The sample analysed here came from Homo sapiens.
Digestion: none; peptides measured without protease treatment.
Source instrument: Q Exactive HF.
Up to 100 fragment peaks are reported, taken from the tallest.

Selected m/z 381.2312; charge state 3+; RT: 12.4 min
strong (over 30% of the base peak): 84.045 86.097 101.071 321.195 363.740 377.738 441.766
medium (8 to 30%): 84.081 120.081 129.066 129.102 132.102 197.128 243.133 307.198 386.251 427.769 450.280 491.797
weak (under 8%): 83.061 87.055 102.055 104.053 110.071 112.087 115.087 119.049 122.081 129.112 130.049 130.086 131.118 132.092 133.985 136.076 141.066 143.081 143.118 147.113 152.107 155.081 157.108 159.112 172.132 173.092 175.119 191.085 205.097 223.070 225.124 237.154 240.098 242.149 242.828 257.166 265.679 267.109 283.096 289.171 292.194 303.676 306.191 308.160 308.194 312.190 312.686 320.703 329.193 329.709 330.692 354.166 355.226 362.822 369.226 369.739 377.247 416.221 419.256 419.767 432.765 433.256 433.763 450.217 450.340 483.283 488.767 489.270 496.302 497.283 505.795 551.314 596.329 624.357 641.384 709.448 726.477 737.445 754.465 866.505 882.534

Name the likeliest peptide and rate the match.
RRISQIQQL [0.99]

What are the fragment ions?
84.05	imm. Q-NH3
86.10	imm. L/I
101.07	imm. Q
112.09	imm. R-NH3
129.11	a1
132.10	y1
157.11	b2^2
242.15	y2-H2O
243.13	y2-NH3
257.17	b4^2
312.19	b5-H2O^2
312.69	b5-NH3^2
321.20	b5^2
369.23	b6-NH3^2
377.74	b6^2
432.77	b7-H2O^2
433.26	b7-NH3^2
441.77	b7^2
496.30	b4-NH3
497.28	b8-NH3^2
505.80	b8^2
624.36	b5-NH3
641.38	b5
726.48	a6
737.45	b6-NH3
754.47	b6